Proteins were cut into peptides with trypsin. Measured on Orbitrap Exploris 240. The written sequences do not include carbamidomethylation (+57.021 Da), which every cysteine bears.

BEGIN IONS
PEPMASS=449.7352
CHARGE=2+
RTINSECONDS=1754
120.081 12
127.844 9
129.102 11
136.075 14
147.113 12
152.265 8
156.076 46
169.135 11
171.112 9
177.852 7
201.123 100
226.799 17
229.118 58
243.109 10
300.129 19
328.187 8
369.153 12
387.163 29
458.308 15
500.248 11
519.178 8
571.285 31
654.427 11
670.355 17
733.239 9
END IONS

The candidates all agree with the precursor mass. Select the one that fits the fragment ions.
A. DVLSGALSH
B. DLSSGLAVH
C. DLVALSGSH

Answer: C

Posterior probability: 99%
Matched peaks: y1 = 156.076, y2 = 243.109, y3 = 300.129, y4 = 387.163, y5 = 500.248, y6 = 571.285, y7 = 670.355, b2 = 229.118, b3 = 328.187, y4-H2O = 369.153, a2 = 201.123, internal-VA = 171.112